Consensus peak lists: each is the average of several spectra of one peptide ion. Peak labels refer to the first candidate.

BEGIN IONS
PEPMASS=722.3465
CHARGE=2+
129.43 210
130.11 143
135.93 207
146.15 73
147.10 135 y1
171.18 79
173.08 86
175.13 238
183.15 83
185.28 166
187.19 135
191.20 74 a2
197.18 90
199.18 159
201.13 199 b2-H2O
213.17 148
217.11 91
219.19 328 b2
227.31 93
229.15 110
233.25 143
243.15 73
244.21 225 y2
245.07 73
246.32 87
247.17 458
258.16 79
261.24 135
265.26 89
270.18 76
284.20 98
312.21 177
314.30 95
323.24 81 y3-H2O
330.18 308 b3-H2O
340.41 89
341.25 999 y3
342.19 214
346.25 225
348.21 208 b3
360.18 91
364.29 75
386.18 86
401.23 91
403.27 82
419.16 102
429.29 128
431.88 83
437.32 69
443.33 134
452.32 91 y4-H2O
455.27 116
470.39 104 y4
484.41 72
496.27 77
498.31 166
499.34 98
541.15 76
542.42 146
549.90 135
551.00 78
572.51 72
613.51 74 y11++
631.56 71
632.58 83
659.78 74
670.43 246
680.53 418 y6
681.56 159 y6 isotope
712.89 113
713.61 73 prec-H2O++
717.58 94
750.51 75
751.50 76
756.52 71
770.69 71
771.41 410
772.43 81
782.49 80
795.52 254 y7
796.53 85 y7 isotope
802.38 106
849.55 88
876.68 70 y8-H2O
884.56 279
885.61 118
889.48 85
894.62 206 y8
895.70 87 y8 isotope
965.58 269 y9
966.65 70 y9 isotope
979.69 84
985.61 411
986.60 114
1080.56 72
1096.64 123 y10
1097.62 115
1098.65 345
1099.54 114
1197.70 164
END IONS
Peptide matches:
1) MSEMAVDPLEPPK - 99%
PTMs: none
Cleavages seen: 10 of 12
Order not fixed by the main ion series: M1-S2, P8-L9

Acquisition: The biological source of the sample is Zea mays. Precursors were fragmented using HCD. Fragment masses are of low resolution, good to about 0.5 m/z.